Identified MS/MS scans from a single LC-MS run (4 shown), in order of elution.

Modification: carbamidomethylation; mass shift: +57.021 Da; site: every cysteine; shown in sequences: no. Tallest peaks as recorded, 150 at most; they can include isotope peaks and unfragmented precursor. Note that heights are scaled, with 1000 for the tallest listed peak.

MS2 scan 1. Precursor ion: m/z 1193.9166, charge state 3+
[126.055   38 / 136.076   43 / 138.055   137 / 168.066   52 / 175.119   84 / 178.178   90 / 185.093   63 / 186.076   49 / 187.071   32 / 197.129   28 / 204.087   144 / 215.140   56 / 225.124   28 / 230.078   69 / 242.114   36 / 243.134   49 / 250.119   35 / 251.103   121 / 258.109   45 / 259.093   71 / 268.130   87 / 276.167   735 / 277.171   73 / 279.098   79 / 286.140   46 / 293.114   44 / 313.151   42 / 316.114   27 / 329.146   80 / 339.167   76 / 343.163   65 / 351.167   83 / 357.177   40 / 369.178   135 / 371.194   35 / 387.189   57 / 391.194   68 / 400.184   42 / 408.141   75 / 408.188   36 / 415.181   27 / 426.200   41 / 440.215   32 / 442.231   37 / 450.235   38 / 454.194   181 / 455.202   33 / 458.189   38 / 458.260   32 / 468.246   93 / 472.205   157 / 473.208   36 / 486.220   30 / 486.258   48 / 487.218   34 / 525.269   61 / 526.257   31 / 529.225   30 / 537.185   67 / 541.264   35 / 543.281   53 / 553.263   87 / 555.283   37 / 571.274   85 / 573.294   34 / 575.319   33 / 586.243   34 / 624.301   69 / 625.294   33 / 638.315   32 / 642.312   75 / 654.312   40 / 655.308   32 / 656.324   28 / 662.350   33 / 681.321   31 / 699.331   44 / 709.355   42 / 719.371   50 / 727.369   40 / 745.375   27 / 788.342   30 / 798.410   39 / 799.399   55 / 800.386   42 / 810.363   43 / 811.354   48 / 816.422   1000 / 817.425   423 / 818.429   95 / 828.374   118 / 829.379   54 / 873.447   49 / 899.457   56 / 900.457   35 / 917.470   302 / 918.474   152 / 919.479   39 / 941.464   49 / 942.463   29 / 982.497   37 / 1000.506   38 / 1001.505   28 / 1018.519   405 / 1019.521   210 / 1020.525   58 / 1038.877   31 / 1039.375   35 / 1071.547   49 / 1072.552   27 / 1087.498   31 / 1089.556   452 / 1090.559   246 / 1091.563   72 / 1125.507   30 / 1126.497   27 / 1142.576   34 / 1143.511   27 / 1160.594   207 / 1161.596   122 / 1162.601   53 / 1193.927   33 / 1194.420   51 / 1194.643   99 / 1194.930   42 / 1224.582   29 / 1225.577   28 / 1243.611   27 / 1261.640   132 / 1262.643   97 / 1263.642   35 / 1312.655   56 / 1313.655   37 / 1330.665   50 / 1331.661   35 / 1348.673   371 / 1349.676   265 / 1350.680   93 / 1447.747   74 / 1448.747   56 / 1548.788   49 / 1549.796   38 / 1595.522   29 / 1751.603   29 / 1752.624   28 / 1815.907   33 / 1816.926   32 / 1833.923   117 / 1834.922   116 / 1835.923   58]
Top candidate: EINDVAGEIDSVTSSGTAPSTTVSTAATTPGSAIDTR
Chance of being right: 99%
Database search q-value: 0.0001
Annotation: y(1) = 175.119 | y(2) = 276.167 | y(3) = 391.194 | y(5) = 575.319 | y(6) = 662.350 | y(7) = 719.371 | y(8) = 816.422 | y(9) = 917.470 | y(10) = 1018.519 | y(11) = 1089.556 | y(12) = 1160.594 | y(13) = 1261.640 | y(14) = 1348.673 | y(15) = 1447.747 | y(16) = 1548.788 | y(19) = 1833.923 | b(2) = 243.134 | b(3) = 357.177 | b(4) = 472.205 | b(5) = 571.274 | b(6) = 642.312 | b(7) = 699.331 | b(8) = 828.374 | b(9) = 941.464 | b(11) = 1143.511 | y(8)-H2O = 798.410 | y(8)-NH3 = 799.399 | y(9)-H2O = 899.457 | y(9)-H2O++ = 450.235 | y(10)-H2O = 1000.506 | y(11)-H2O = 1071.547 | y(12)-H2O = 1142.576 | y(14)-H2O = 1330.665 | y(19)-H2O = 1815.907 | b(2)-H2O = 225.124 | b(3)-H2O = 339.167 | b(4)-H2O = 454.194 | b(5)-H2O = 553.263 | b(6)-H2O = 624.301 | b(7)-H2O = 681.321 | b(8)-H2O = 810.363 | b(8)-NH3 = 811.354 | b(11)-H2O = 1125.507 | b(12)-H2O = 1224.582 | a(2) = 215.140 | a(5) = 543.281 | a(8) = 800.386 | int PS = 185.093 | int GE = 187.071 | int ND = 230.078 | int PGS = 242.114 | int AGE = 258.109 | int DVA = 286.140 | int PGSA = 313.151 | int NDV = 329.146 | int IND = 343.163 | int AGEI = 371.194 | int PSTT = 387.189 | int NDVA = 400.184 | int GEID = 415.181 | int INDV = 442.231 | int PSTTV = 486.258 | int PGSAID = 541.264 | y(2) iso1 = 277.171 | b(4)-H2O iso1 = 455.202 | b(4) iso1 = 473.208 | y(8) iso1 = 817.425 | y(8) iso2 = 818.429 | b(8) iso1 = 829.379 | y(9)-H2O iso1 = 900.457 | y(9) iso1 = 918.474 | y(9) iso2 = 919.479 | b(9) iso1 = 942.463 | y(10)-H2O iso1 = 1001.505 | y(10) iso1 = 1019.521 | y(10) iso2 = 1020.525 | y(11)-H2O iso1 = 1072.552 | y(11) iso1 = 1090.559 | y(11) iso2 = 1091.563 | y(12) iso1 = 1161.596 | y(12) iso2 = 1162.601 | b(12)-H2O iso1 = 1225.577 | y(13) iso1 = 1262.643 | y(13) iso2 = 1263.642 | y(14)-H2O iso1 = 1331.661 | y(14) iso1 = 1349.676 | y(14) iso2 = 1350.680 | y(15) iso1 = 1448.747 | y(16) iso1 = 1549.796 | y(19) iso1 = 1834.922 | y(19) iso2 = 1835.923

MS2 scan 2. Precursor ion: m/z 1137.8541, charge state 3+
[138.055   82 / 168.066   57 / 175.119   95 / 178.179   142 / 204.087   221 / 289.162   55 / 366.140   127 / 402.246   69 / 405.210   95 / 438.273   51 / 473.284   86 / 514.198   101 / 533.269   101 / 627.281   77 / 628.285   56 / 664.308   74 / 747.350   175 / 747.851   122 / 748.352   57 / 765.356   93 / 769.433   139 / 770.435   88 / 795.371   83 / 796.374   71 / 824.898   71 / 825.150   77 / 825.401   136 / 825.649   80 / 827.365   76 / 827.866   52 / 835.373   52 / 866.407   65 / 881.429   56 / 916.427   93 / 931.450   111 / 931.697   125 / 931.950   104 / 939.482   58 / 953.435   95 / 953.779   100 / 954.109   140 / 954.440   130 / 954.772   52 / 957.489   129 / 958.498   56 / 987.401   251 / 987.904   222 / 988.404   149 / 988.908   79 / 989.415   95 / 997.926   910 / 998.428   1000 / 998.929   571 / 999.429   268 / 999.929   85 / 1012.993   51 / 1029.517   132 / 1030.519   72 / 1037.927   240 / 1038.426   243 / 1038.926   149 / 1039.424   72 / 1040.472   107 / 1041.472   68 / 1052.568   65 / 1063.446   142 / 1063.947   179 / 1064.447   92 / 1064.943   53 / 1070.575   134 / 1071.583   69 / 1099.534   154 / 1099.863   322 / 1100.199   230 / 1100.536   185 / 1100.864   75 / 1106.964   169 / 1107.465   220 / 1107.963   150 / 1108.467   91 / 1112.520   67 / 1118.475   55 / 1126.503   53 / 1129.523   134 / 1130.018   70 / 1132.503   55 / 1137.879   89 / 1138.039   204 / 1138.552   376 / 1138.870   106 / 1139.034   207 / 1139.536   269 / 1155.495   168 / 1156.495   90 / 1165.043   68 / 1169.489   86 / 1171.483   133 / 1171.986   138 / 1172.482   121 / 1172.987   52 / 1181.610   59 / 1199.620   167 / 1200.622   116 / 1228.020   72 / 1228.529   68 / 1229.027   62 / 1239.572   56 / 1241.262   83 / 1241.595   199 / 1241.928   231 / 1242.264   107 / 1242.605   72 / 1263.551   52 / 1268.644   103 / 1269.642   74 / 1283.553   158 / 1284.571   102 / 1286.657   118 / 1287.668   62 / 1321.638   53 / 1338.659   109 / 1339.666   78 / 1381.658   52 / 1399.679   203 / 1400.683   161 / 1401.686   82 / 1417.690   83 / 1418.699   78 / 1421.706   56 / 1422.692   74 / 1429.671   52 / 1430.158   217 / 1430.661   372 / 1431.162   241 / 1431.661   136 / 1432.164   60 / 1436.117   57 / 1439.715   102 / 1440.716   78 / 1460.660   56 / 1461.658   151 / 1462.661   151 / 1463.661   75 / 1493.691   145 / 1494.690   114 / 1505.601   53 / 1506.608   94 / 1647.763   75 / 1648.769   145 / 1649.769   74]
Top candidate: VEVTITDQALESMPEDCPIQDSSTTMQTER
Chance of being right: 99%
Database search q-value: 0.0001
Annotation: y(1) = 175.119 | y(3) = 405.210 | y(4) = 533.269 | y(5) = 664.308 | y(6) = 765.356 | y(7) = 866.407 | y(8) = 953.435 | y(9) = 1040.472 | y(10) = 1155.495 | y(11) = 1283.553 | y(13) = 1493.691 | y(13)++ = 747.350 | y(14)++ = 827.365 | y(17)++ = 997.926 | y(18)++ = 1063.446 | y(19)++ = 1106.964 | y(20)++ = 1171.483 | y(21)++ = 1228.020 | y(22)++ = 1263.551 | b(9) = 957.489 | b(10) = 1070.575 | b(11) = 1199.620 | b(12) = 1286.657 | b(13) = 1417.690 | b(9)-H2O = 939.482 | b(10)-H2O = 1052.568 | b(11)-H2O = 1181.610 | b(12)-H2O = 1268.644 | b(13)-H2O = 1399.679 | y(13)++ iso1 = 747.851 | y(13)++ iso2 = 748.352 | y(14)++ iso1 = 827.866 | b(9) iso1 = 958.498 | y(17)++ iso1 = 998.428 | y(17)++ iso2 = 998.929 | y(17)++ iso3 = 999.429 | y(9) iso1 = 1041.472 | y(18)++ iso1 = 1063.947 | y(18)++ iso2 = 1064.447 | y(18)++ iso3 = 1064.943 | b(10) iso1 = 1071.583 | y(19)++ iso1 = 1107.465 | y(19)++ iso2 = 1107.963 | y(19)++ iso3 = 1108.467 | y(10) iso1 = 1156.495 | y(20)++ iso1 = 1171.986 | y(20)++ iso2 = 1172.482 | y(20)++ iso3 = 1172.987 | b(11) iso1 = 1200.622 | y(21)++ iso1 = 1228.529 | y(21)++ iso2 = 1229.027 | b(12)-H2O iso1 = 1269.642 | b(12) iso1 = 1287.668 | b(13)-H2O iso1 = 1400.683 | b(13)-H2O iso2 = 1401.686 | b(13) iso1 = 1418.699 | y(13) iso1 = 1494.690

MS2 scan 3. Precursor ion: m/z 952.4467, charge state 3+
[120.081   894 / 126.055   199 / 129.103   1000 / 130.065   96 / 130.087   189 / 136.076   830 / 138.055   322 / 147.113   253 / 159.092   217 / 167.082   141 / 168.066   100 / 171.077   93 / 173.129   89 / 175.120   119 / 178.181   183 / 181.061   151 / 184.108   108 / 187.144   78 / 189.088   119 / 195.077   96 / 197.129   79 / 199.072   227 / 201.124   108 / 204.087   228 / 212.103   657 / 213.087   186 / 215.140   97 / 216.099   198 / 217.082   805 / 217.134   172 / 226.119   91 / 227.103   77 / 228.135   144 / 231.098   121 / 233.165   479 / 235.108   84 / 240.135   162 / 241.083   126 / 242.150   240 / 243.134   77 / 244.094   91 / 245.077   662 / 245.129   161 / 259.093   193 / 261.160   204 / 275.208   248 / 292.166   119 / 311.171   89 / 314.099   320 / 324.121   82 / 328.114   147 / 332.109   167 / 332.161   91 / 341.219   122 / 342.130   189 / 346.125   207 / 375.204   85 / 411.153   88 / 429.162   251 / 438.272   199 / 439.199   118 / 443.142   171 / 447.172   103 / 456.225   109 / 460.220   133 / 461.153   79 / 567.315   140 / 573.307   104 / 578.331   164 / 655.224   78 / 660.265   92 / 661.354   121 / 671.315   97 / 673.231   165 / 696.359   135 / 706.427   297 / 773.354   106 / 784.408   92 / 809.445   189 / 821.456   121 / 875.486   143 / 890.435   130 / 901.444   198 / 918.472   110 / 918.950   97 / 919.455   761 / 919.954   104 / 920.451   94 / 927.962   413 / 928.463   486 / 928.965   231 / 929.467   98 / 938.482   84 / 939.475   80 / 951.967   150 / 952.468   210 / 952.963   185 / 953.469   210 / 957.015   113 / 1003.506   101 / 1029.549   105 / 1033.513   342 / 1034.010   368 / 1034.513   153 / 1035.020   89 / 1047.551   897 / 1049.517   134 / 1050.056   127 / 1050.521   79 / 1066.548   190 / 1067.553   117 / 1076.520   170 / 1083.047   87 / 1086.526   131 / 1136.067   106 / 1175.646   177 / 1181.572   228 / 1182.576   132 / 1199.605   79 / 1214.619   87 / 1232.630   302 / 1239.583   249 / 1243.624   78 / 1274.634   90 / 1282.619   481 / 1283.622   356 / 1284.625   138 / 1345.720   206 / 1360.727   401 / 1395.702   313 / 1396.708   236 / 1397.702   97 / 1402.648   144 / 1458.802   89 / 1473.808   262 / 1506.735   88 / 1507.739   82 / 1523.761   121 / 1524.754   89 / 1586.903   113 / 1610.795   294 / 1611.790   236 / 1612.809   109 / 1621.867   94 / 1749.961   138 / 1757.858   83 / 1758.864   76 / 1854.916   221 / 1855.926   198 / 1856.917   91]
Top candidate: DESEETVPNPFSQLTDQELEEYKK
Chance of being right: 99%
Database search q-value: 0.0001
Annotation: y(1) = 147.113 | y(2) = 275.208 | y(3) = 438.272 | y(4) = 567.315 | y(5) = 696.359 | y(6) = 809.445 | y(7) = 938.482 | y(8) = 1066.548 | y(9) = 1181.572 | y(10) = 1282.619 | y(11) = 1395.702 | y(12) = 1523.761 | y(13) = 1610.795 | y(14) = 1757.858 | y(15) = 1854.916 | y(15)++ = 927.962 | y(17)++ = 1033.513 | y(18)++ = 1083.047 | b(2) = 245.077 | b(3) = 332.109 | b(4) = 461.153 | y(1)-H2O = 129.103 | y(1)-NH3 = 130.087 | y(8)-NH3 = 1049.517 | y(12)-NH3 = 1506.735 | y(15)-H2O++ = 918.950 | y(15)-NH3++ = 919.455 | b(3)-H2O = 314.099 | b(4)-H2O = 443.142 | b(6)-H2O = 673.231 | a(2) = 217.082 | int VPN = 311.171 | int ESE-H2O = 328.114 | int PFS = 332.161 | int ESE = 346.125 | int SEET = 447.172 | int PNPF = 456.225 | int PFSQ = 460.220 | int PFSQL = 573.307 | int PNPFSQ = 671.315 | Imm-F = 120.081 | Imm-Y = 136.076 | y(15)-NH3++ iso1 = 919.954 | y(15)-NH3++ iso2 = 920.451 | y(15)++ iso1 = 928.463 | y(15)++ iso2 = 928.965 | y(15)++ iso3 = 929.467 | y(17)++ iso1 = 1034.010 | y(17)++ iso2 = 1034.513 | y(17)++ iso3 = 1035.020 | y(8)-NH3 iso1 = 1050.521 | y(8) iso1 = 1067.553 | y(9) iso1 = 1182.576 | y(10) iso1 = 1283.622 | y(10) iso2 = 1284.625 | y(11) iso1 = 1396.708 | y(11) iso2 = 1397.702 | y(12)-NH3 iso1 = 1507.739 | y(12) iso1 = 1524.754 | y(13) iso1 = 1611.790 | y(14) iso1 = 1758.864 | y(15) iso1 = 1855.926 | y(15) iso2 = 1856.917

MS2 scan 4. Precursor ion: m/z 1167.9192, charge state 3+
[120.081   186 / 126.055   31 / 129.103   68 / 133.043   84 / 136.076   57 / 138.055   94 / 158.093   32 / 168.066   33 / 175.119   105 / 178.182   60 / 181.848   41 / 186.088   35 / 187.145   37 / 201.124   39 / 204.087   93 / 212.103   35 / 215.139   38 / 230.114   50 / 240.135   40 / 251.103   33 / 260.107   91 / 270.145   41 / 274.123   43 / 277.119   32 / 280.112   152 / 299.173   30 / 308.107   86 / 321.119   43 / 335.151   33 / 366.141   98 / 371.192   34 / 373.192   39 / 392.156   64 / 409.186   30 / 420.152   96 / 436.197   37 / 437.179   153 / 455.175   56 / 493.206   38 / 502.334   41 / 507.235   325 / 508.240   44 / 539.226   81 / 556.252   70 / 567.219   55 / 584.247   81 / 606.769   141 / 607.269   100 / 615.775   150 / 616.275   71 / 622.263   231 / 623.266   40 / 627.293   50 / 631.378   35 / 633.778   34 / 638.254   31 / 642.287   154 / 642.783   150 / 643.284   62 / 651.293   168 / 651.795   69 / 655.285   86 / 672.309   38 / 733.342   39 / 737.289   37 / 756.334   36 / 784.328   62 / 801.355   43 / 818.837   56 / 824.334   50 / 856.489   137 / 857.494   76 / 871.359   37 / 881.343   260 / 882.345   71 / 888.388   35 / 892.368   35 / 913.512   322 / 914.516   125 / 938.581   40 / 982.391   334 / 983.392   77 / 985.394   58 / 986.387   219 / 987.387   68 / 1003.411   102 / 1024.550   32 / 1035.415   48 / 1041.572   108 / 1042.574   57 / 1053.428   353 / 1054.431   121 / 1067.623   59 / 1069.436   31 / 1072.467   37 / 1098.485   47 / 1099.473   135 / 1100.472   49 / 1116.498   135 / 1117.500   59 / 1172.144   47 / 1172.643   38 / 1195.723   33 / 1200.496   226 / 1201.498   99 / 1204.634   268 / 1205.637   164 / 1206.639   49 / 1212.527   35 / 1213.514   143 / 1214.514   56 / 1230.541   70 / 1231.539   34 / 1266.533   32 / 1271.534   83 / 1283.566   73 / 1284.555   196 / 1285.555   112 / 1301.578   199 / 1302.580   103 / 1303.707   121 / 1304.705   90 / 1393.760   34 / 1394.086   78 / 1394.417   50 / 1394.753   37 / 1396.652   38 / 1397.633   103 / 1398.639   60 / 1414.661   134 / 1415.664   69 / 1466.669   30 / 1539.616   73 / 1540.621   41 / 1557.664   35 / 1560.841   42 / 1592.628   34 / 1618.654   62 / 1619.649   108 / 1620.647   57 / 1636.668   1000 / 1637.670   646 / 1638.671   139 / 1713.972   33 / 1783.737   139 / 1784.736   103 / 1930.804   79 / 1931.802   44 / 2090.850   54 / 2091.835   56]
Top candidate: SSLTQSNTSLGSDSTLSSTSGSLVYQGPGAELLTR
Chance of being right: 90%
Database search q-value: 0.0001
Annotation: y(1) = 175.119 | y(4) = 502.334 | y(5) = 631.378 | y(8) = 856.489 | y(9) = 913.512 | y(10) = 1041.572 | y(11) = 1204.634 | y(12) = 1303.707 | y(15) = 1560.841 | b(15) = 1466.669 | y(1)-NH3 = 158.093 | y(10)-NH3 = 1024.550 | b(3)-H2O = 270.145 | b(4)-H2O = 371.192 | Imm-Y = 136.076 | y(8) iso1 = 857.494 | y(9) iso1 = 914.516 | y(10) iso1 = 1042.574 | y(11) iso1 = 1205.637 | y(11) iso2 = 1206.639 | y(12) iso1 = 1304.705

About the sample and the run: Conditions of this sample: organism: Mus musculus; material: brain; treatment: hexosaminidase. Protease used: trypsin. Recorded with HCD fragmentation (instrument: Orbitrap Fusion Lumos).